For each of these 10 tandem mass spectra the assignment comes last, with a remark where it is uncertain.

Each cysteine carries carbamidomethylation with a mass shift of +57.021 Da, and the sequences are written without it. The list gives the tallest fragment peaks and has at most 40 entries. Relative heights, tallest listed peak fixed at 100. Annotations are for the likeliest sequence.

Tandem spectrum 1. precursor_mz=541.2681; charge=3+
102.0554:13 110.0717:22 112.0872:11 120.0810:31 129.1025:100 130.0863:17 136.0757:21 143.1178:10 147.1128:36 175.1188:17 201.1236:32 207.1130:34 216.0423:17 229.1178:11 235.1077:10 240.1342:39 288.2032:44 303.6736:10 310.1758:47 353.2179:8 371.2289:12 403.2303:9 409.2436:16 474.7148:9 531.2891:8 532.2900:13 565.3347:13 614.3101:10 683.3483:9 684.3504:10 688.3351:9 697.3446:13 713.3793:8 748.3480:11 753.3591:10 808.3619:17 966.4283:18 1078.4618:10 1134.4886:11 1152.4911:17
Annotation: {"imm. E": 102.0554, "y1-18": 129.1025, "y1-17": 130.0863, "imm. Y": 136.0757, "y1": 147.1128, "a2": 201.1236, "imm. Y(ph)": 216.0423, "b2": 229.1178, "y2": 310.1758, "internal EKI-18": 353.2179, "internal EKI": 371.2289, "y3": 409.2436, "y8-18^2": 474.7148, "y5": 565.3347, "y12-18^2": 688.3351, "y12^2": 697.3446, "b7": 713.3793, "y13-17^2": 753.3591, "y6": 808.3619, "y8": 966.4283, "y9-17": 1078.4618, "y10-18": 1134.4886, "y10": 1152.4911}
Plausible peptides:
- VEKIGEGTY(+79.97)GVVYK (98%)
Modifications: phosphorylation on Y9
Theoretical neutral mass: 1620.7800 Da
Explained intensity: 61%
Precursor neutral mass: 1620.782 Da

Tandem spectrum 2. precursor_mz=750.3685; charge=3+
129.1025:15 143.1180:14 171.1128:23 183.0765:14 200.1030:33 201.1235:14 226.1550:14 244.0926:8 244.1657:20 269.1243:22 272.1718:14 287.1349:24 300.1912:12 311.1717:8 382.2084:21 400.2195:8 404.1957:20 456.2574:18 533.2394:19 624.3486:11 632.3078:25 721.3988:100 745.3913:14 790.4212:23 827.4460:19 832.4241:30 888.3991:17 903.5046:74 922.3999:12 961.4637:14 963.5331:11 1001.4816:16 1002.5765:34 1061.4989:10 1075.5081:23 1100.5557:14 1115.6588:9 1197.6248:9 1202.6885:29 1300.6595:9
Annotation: {"y1-18": 129.1025, "a2": 143.1180, "b2": 171.1128, "y2-18": 226.1550, "y2": 244.1657, "internal SLV": 300.1912, "b4-98": 311.1717, "y3": 404.1957, "y4": 533.2394, "y5": 632.3078, "y6": 745.3913, "y7": 832.4241, "y8": 961.4637, "b11-98": 963.5331, "b11": 1061.4989, "y9": 1075.5081}
Plausible peptides:
- VAAS(+79.97)PKSPTAALNESLVECPK (60%)
- VAASPKS(+79.97)PTAALNESLVECPK (25%)
- VAASPKSPT(+79.97)AALNESLVECPK (10%)
Localization is not certain.
Precursor neutral mass: 2248.084 Da

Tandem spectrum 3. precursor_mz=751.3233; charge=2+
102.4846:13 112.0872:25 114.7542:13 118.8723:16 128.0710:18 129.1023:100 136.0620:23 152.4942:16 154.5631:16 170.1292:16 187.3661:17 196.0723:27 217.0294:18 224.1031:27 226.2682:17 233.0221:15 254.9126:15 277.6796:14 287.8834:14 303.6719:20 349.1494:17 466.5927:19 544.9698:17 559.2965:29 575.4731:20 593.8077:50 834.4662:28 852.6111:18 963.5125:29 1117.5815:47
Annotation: -
Plausible peptides: none found
Precursor neutral mass: 1500.632 Da

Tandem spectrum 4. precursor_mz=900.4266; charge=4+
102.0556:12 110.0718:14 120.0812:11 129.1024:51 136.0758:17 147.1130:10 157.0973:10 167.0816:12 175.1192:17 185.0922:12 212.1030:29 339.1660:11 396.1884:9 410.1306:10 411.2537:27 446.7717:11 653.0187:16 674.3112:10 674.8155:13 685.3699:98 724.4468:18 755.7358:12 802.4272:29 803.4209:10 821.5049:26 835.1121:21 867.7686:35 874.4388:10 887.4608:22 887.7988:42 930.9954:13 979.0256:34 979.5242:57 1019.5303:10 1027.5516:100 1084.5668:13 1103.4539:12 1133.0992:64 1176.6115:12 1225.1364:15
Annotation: -
Plausible peptides: no peptide assigned
Precursor neutral mass: 3597.677 Da

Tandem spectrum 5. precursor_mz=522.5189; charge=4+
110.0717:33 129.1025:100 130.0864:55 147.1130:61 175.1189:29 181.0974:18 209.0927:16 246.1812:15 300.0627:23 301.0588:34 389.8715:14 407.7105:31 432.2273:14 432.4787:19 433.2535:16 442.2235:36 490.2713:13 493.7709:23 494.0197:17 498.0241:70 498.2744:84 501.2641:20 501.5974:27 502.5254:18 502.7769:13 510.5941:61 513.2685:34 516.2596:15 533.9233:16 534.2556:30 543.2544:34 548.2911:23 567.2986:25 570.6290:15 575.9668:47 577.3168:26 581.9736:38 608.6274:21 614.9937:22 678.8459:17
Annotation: -
Plausible peptides: no peptide assigned
Precursor neutral mass: 2086.046 Da

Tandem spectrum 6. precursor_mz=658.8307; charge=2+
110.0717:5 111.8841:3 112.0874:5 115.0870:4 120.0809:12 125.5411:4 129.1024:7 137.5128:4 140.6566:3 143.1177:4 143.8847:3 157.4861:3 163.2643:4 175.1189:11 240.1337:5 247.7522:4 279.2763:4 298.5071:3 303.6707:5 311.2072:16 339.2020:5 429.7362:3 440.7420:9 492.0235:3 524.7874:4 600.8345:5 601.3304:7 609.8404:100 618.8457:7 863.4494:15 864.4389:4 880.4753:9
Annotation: -
Plausible peptides: unidentified
Precursor neutral mass: 1315.647 Da

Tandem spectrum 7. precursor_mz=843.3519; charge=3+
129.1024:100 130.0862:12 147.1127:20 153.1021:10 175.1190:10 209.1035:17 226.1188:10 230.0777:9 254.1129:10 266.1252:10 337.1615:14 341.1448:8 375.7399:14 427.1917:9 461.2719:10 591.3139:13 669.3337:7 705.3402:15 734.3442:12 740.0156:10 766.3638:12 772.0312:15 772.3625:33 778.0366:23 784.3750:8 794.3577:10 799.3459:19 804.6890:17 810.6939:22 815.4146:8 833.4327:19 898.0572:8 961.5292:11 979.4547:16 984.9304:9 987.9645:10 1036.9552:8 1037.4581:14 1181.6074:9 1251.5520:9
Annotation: -
Plausible peptides: no peptide assigned
Precursor neutral mass: 2527.034 Da

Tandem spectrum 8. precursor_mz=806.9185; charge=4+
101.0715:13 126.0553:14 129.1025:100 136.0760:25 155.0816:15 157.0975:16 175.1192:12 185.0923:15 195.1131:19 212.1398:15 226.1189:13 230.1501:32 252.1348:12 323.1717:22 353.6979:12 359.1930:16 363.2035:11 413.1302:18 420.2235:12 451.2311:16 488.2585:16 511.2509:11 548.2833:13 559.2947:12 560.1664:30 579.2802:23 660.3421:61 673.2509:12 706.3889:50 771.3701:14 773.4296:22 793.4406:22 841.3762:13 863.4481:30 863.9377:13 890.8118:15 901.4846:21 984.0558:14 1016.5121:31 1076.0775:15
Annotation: -
Plausible peptides: none found
Precursor neutral mass: 3223.645 Da

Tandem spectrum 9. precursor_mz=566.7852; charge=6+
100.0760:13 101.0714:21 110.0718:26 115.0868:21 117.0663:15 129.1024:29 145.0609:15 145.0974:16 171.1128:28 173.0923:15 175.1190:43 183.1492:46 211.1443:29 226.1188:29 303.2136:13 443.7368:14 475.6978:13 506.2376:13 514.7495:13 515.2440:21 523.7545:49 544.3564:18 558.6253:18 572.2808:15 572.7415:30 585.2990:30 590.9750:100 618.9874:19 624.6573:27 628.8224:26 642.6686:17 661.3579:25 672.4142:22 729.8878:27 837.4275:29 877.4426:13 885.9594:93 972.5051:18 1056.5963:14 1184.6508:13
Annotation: {"imm. Q": 101.0714, "imm. H": 110.0718, "a2": 117.0663, "b2": 145.0609, "internal AT-28": 145.0974, "internal VA": 171.1128, "internal AT": 173.0923, "y1": 175.1190, "internal PL-28": 183.1492, "internal PL": 211.1443, "internal PQ": 226.1188, "y2": 303.2136, "b11-98^2": 523.7545, "y4": 544.3564, "y13^3": 558.6253, "b12-98^2": 572.2808, "b11^2": 572.7415, "y14^3": 590.9750, "y15^3": 624.6573, "b13-98^2": 628.8224, "y10^2": 661.3579, "y5": 672.4142, "y11^2": 729.8878, "y13^2": 837.4275, "y14-17^2": 877.4426, "y14^2": 885.9594, "y8": 1056.5963, "y9": 1184.6508}
Plausible peptides:
- GSAS(+79.97)PHKSSPQPLVATPSQHHQQQQQQIKR (55%)
- GSASPHKSS(+79.97)PQPLVATPSQHHQQQQQQIKR (30%)
- GSASPHKS(+79.97)SPQPLVATPSQHHQQQQQQIKR (5%)
Localization is not certain.
Precursor neutral mass: 3394.668 Da

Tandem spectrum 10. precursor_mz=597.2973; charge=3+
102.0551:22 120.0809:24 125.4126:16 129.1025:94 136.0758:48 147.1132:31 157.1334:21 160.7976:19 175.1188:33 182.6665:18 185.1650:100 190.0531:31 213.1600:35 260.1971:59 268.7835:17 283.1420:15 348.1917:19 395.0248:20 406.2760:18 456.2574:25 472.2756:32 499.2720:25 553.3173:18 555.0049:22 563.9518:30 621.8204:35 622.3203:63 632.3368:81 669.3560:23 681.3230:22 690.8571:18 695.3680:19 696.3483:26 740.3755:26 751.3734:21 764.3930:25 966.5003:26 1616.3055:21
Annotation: {"imm. Y": 136.0758, "y1": 175.1188, "a2": 185.1650, "b2": 213.1600, "y4": 553.3173, "y11-98^2": 632.3368, "y11^2": 681.3230, "b13-98^2": 695.3680, "y13-98^2": 740.3755, "y6-98": 751.3734, "y8-98": 966.5003}
Plausible peptides:
- VITDPSLSKT(+79.97)DSYKR (85%)
- VITDPSLSKTDS(+79.97)YKR (5%)
- VITDPSLS(+79.97)KTDSYKR (5%)
Localization is not certain.
Modifications: phosphorylation on T10
Theoretical neutral mass: 1788.8659 Da
Explained intensity: 36%
Precursor neutral mass: 1788.870 Da

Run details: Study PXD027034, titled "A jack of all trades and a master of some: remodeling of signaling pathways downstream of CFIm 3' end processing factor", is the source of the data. The specimen is from Homo sapiens. The instrument was Q Exactive HF.